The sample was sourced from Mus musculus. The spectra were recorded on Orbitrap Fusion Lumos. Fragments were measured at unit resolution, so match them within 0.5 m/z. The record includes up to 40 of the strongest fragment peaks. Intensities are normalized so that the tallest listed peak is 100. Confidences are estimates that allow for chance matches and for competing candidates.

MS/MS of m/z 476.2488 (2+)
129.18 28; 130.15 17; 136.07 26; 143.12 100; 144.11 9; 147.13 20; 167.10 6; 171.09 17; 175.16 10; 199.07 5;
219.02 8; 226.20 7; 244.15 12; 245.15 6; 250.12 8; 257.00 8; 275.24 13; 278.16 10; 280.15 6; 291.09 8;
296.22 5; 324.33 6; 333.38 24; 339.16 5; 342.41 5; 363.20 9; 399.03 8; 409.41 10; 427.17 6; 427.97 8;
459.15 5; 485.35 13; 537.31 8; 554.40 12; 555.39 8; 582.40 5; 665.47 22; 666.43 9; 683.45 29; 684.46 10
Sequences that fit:
  GLES[Phospho]PLKK	firm
Mods: phosphorylation on S4
Mass error: -0.8 ppm
Matched intensity: 46%
Cleavages seen: 4 of 7
Protein: Phosphatidylinositide phosphatase SAC2 (Inpp5f, Q8CDA1)
Position in protein: 933-940
Order not fixed by the main ion series: G1-L2, E3-S4, P5-L6
Interpreted peaks:
129.18	y1-H2O
143.12	a2
147.13	y1
171.09	b2
275.24	y2
342.41	y6-H3PO4++
485.35	y4
554.40	y5-H3PO4
683.45	y6-H3PO4
684.46	y6-H3PO4 M+1